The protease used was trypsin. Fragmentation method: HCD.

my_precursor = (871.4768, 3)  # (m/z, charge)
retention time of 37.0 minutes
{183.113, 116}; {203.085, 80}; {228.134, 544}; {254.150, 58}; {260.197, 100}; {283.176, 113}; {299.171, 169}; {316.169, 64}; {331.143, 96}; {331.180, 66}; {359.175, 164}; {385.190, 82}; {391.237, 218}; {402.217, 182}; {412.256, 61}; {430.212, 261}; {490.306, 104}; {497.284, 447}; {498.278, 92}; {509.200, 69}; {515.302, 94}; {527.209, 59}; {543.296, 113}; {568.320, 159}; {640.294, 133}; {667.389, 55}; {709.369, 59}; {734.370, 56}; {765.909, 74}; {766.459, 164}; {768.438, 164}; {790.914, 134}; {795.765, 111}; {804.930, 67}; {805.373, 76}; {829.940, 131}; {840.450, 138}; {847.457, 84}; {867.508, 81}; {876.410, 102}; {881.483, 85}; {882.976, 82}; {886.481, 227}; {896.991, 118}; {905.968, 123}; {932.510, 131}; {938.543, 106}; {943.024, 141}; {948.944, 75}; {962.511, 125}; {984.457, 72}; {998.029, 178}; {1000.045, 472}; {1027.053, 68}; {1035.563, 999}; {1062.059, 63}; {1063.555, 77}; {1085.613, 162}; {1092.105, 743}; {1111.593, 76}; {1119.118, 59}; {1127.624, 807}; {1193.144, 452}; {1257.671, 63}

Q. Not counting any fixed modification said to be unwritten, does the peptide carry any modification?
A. No, there is none to report.

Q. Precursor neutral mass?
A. The value is 2611.409 Da, the product of (m/z − 1.00728) and 3.

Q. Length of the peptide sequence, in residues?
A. The peptide has 23 residues.

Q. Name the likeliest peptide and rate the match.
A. AGVMALANLLQIQRHDDYLVMLK
Posterior probability: 0.99

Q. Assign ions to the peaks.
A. 203.085 MA internal, 228.134 b3, 260.197 y2, 299.171 LAN internal, 316.169 MAL internal, 331.180 a4, 359.175 b4, 391.237 y3, 402.217 a5, 412.256 LANL internal, 430.212 b5, 490.306 y4, 515.302 a6, 543.296 b6, 709.369 y11^2, 765.909 y12^2, 766.459 y6, 795.765 y20^3, 829.940 y13^2, 881.483 y7, 886.481 y14^2, 943.024 y15^2, 1000.045 y16^2, 1027.053 y17-NH3^2, 1035.563 y17^2, 1062.059 b19^2, 1092.105 y18^2, 1111.593 b20^2, 1119.118 y19-NH3^2, 1127.624 y19^2, 1193.144 y20^2